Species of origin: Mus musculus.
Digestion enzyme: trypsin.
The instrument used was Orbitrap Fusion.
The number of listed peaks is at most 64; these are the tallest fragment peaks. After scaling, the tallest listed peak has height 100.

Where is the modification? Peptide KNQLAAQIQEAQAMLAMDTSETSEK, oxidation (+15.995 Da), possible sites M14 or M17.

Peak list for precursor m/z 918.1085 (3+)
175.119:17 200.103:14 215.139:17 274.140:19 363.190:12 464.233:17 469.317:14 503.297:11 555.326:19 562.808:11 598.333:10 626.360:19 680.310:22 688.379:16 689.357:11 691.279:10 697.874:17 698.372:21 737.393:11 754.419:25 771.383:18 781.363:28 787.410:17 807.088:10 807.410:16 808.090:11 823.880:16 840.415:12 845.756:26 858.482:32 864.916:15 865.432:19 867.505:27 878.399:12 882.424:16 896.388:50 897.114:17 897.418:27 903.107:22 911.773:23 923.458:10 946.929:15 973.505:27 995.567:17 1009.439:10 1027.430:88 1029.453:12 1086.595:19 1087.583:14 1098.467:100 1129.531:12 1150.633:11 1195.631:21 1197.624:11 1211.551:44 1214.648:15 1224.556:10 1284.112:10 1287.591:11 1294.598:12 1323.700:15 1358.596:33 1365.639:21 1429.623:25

Assigned site M14: KNQLAAQIQEAQAM[Oxidation]LAMDTSETSEK. Agreement with y9 at 1027.430, y10 at 1098.467 and y11 at 1211.551 is found for M14 but not for M17.

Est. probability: 0.99
Matched peaks: 200.103 is internal AQ | 363.190 is y3 | 464.233 is y4 | 555.326 is b5 | 562.808 is b10++ | 598.333 is b11++ | 626.360 is b6 | 680.310 is y6 | 689.357 is b13-NH3++ | 697.874 is b13++ | 698.372 is b13++ isotope | 737.393 is b7-NH3 | 754.419 is b7 | 771.383 is b14++ | 781.363 is y7 | 867.505 is b8 | 896.388 is y8 | 995.567 is b9 | 1027.430 is y9 | 1098.467 is y10 | 1195.631 is b11 | 1211.551 is y11 | 1294.598 is b24-H2O++ | 1323.700 is b12 | 1358.596 is y12 | 1365.639 is y13-CH4SO | 1429.623 is y13